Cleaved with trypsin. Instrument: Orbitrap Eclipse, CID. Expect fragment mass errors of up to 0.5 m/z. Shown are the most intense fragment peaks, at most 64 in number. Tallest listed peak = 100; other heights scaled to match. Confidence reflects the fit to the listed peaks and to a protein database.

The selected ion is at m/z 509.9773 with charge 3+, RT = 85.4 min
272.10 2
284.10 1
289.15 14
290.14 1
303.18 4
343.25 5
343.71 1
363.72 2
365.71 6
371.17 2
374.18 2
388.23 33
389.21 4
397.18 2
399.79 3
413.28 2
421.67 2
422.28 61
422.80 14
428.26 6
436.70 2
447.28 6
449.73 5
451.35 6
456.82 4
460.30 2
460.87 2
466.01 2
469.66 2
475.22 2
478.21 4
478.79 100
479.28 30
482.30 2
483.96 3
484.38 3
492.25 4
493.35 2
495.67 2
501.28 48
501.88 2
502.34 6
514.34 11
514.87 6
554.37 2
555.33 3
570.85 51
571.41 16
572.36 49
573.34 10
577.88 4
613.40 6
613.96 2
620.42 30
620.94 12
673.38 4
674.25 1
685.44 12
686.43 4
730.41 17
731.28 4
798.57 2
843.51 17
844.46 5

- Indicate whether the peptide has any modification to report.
  Reportable modification: yes; a TMTpro tag on the N-terminus.

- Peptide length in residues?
  Residues: 12.

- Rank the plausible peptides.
  [TMTpro]-AAPGELLAIVNR
Estimated probability: 0.99

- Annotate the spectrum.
  478.79: b7++ | 422.28: b6++ | 570.85: b9++ | 572.36: y5 | 501.28: y4 | 388.23: y3 | 620.42: b10++ | 730.41: b5 | 843.51: b6 | 289.15: y2 | 685.44: y6 | 514.34: b8++ | 573.34: y5 iso1 | 447.28: b2 | 343.25: y6++ | 844.46: b6 iso1 | 389.21: y3 iso1 | 686.43: y6 iso1 | 731.28: b5 iso1 | 399.79: y7++ | 555.33: y5-NH3 | 371.17: y3-NH3 | 554.37: y5-H2O | 798.57: y7

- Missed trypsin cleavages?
  None.

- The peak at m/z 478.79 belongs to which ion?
  At m/z 478.79: b7++, corresponding to the first 7 residues (AAPGELL), charge 2+.